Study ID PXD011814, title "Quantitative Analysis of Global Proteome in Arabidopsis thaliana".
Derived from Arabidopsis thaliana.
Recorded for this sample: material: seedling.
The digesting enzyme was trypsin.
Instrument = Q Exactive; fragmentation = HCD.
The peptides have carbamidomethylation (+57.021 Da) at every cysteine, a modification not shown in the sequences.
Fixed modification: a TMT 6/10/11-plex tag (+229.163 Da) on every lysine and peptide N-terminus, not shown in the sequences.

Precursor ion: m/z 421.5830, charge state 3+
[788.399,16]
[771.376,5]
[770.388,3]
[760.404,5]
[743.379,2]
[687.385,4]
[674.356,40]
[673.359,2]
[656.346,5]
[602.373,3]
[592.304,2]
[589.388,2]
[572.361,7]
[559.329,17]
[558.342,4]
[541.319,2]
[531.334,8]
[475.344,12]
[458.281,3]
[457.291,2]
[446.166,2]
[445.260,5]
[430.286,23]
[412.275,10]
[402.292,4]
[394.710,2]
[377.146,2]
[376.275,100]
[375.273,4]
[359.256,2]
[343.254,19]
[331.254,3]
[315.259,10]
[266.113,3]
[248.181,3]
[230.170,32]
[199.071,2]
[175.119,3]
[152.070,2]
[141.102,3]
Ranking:
#1 LSEDNVK (near certain, 98%)
Mods: only the fixed ones
Elemental formula: C49[13C]8H97N11[15N]2O18
Theoretical neutral mass: 1261.7284 Da
Error: -0.9 ppm
Cleavages seen: 6 of 6
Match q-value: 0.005
Measured neutral mass: 1261.727 Da
Identified fragments:
376.275 y1+
674.356 b4+
230.170 tag ion
430.286 b2+
343.254 b1+
559.329 b3+
788.399 b5+
475.344 y2+
412.275 b2-H2O+
315.259 a1+
531.334 a3+
572.361 y3-NH3+
760.404 a5+
771.376 b5-NH3+
656.346 b4-H2O+
402.292 a2+
687.385 y4-NH3+
770.388 b5-H2O+
589.388 y3+
541.319 b3-H2O+